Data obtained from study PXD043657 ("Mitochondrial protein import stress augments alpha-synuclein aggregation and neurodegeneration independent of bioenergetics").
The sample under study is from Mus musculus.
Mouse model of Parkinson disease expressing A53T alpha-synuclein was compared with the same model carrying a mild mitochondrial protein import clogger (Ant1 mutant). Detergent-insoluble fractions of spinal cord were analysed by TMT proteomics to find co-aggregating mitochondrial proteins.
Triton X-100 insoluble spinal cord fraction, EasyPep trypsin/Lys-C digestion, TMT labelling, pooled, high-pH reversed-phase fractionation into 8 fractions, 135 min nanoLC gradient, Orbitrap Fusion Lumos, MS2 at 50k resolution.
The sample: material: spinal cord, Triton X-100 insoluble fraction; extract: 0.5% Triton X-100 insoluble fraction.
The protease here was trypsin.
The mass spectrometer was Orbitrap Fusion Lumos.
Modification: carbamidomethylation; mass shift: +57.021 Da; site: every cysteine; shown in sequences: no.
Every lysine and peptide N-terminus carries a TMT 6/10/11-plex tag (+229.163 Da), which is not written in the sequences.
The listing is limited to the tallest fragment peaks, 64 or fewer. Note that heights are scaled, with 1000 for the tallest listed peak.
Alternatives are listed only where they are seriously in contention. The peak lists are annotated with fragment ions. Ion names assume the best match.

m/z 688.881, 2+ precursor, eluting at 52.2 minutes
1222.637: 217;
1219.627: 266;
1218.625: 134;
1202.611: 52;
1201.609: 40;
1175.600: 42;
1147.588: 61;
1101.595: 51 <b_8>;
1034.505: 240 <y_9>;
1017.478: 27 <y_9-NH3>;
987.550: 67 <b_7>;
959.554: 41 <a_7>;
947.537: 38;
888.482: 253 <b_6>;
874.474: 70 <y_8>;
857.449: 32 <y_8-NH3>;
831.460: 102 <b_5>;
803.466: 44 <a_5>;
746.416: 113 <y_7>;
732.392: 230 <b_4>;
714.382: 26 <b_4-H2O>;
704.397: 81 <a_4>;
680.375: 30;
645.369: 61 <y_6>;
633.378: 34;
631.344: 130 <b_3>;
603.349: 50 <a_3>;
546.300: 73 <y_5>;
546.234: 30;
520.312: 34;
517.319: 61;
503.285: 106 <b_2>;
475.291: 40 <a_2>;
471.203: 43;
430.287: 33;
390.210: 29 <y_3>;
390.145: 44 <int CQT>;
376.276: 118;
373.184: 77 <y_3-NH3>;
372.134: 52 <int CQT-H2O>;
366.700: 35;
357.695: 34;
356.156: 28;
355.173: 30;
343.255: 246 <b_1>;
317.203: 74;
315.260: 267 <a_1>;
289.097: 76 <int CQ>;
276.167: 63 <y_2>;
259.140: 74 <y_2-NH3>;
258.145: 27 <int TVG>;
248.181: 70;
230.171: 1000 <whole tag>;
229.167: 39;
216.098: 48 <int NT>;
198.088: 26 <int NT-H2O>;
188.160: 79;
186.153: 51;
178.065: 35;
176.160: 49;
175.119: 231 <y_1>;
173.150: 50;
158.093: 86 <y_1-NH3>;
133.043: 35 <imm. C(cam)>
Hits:
#1 ICQTVGVNTR (near certain, 99%)
Monoisotopic mass: 1375.7445 Da; Bond coverage: 9 of 9; Protein's organism: Mus musculus; Measured neutral mass: 1375.747 Da